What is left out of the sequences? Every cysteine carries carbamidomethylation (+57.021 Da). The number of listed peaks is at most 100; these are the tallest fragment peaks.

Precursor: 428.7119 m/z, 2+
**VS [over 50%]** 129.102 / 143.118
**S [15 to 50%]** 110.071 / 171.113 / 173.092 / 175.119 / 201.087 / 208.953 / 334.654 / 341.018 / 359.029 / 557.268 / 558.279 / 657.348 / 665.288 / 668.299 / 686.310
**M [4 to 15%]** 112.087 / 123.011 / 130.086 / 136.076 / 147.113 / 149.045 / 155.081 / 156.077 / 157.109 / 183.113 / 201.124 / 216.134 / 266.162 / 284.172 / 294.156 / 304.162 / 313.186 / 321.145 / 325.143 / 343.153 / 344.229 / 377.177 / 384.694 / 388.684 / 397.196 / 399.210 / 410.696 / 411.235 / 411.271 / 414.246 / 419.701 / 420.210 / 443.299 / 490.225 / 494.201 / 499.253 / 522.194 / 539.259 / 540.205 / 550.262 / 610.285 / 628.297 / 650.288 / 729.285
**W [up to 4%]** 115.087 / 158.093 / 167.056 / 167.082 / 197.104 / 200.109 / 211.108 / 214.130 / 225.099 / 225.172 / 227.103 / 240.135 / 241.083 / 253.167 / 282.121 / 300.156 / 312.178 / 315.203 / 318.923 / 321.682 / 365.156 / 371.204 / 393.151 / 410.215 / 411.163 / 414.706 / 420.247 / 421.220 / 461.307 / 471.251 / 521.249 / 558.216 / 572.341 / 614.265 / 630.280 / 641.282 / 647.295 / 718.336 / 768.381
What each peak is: 147.113 y1; 284.172 y2; 371.204 y3; 557.268 y5; 686.310 y6; 171.113 b2; 300.156 b3; 129.102 y1-H2O; 130.086 y1-NH3; 266.162 y2-H2O; 410.215 y4-H2O; 539.259 y5-H2O; 668.299 y6-H2O; 334.654 y6-H2O^2; 143.118 a2; 282.121 internal GSH; 411.163 internal EGSH; 110.071 H immonium
Peptide: GLEEGSHK (90%)
Modified residues: none
Theoretical neutral mass: 855.4086 Da
Error: +0.7 ppm
Cleavages seen: 5 of 7

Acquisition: The digest was prepared with trypsin. The measurements used Orbitrap Exploris 480 as the mass spectrometer and HCD for fragmentation.